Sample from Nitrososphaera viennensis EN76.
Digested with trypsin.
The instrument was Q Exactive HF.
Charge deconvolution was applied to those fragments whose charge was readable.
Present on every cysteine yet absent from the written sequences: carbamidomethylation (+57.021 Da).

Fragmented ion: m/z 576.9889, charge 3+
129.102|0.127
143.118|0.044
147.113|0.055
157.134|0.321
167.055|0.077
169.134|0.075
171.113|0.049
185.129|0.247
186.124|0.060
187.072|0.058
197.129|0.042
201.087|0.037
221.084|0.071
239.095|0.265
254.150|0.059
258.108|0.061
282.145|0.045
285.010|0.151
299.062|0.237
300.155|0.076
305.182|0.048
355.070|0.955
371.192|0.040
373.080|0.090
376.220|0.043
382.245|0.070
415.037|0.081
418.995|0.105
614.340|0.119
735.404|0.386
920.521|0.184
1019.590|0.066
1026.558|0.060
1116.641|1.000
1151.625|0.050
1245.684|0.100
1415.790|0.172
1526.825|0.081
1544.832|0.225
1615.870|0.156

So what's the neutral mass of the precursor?
Subtract 1.00728 from the m/z and multiply the result by 3: 1727.945 Da.

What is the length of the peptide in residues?
Length: 17 residues.

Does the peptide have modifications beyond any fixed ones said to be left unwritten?
Modifications to report: none.

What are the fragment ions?
129.102: y1-H2O, 143.118: int. GL-CO, 147.113: y1, 157.134: a2, 169.134: int. PV-CO, 171.113: int. GL, 185.129: b2, 186.124: int. GK, 187.072: int. EG, 197.129: int. PV, 201.087: int. AE, 254.150: int. PVG, 258.108: int. AEG, 282.145: int. EGL-H2O, 300.155: int. EGL, 305.182: y3, 371.192: b4, 376.220: y4, 382.245: int. PVGK, 614.340: y12-H2O(2+), 735.404: y7, 920.521: y9, 1019.590: y10, 1116.641: y11, 1245.684: y12, 1415.790: y14, 1526.825: y15-H2O, 1544.832: y15, 1615.870: y16

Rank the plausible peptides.
#1 LAEGLEPVGKPYVASAK (confidence 99%)

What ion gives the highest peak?
It is y11 at m/z 1116.641: the last 11 residues (PVGKPYVASAK), charge 1+.

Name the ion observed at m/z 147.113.
The identity of the m/z 147.113 peak is y1: the last residue (K), charge 1+.

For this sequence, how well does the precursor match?
A theoretical m/z of 576.9892 puts the error at -0.5 ppm.

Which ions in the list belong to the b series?
b2 and b4.